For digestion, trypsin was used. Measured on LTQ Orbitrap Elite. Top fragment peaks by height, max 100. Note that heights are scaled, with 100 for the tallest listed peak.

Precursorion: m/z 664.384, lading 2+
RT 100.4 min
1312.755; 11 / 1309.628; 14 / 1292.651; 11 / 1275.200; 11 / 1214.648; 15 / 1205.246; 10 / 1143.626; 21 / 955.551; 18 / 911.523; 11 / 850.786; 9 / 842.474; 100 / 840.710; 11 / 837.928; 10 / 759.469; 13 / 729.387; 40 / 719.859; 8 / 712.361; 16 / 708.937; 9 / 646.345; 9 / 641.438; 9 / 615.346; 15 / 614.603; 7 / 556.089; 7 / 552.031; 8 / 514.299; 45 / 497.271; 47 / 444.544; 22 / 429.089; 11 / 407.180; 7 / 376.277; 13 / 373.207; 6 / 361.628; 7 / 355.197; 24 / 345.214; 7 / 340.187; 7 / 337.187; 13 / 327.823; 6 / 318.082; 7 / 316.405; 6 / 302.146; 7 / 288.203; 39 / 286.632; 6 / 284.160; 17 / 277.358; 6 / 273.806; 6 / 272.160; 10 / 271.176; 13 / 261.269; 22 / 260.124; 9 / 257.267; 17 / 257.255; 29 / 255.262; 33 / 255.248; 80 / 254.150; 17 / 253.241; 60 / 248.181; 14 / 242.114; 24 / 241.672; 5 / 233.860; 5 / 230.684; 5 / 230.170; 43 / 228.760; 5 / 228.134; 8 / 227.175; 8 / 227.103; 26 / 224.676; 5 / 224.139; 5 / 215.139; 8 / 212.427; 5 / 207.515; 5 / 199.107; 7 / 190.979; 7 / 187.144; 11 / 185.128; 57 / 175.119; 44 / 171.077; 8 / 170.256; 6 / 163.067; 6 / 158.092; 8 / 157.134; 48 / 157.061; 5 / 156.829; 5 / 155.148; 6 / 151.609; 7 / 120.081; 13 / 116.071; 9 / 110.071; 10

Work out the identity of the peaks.
mz,ion
157.134,a2
158.092,y1-NH3
175.119,y1
185.128,b2
187.144,internal TI-CO
199.107,internal TP
215.139,internal TI
227.103,internal PE
227.175,internal IL
228.134,internal LN
242.114,internal AST-H2O
254.150,b3-H2O
260.124,internal AST
271.176,y2-NH3
272.160,b3
288.203,y2
340.187,internal PEL
345.214,a4
355.197,b4-H2O
373.207,b4
497.271,y4-NH3
514.299,y4
615.346,y5
712.361,y6-NH3
729.387,y6
842.474,y7
911.523,b9
955.551,y8
1143.626,y10

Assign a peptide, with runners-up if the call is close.
  IASTILNTPELR | 0.99